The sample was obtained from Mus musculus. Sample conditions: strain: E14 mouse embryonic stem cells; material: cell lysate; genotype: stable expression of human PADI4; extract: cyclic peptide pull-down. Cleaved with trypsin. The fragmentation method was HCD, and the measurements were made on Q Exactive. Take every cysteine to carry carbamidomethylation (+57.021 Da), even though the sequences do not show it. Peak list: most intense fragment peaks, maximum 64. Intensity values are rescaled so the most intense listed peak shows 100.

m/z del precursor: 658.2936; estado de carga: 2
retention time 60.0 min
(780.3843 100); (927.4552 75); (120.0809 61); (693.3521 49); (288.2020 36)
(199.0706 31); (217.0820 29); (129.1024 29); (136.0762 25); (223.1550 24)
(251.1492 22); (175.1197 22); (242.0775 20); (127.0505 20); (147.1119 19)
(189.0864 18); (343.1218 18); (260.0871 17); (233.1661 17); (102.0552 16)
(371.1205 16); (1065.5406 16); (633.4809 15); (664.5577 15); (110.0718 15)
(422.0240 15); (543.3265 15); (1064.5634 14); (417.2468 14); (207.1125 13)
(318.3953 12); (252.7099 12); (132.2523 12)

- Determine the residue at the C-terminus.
  It is arginine (R).

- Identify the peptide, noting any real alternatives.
  GDSEFSFEELR (prob. 99%)

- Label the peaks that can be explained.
  102.0552 imm. E
120.0809 imm. F
175.1197 y1+
189.0864 int. SE-CO
199.0706 int. SE-H2O
217.0820 int. SE
242.0775 b3-H2O+
260.0871 b3+
288.2020 y2+
371.1205 b4-H2O+
417.2468 y3+
693.3521 y5+
780.3843 y6+
927.4552 y7+

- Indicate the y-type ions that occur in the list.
  y1, y2, y3, y5, y6 and y7.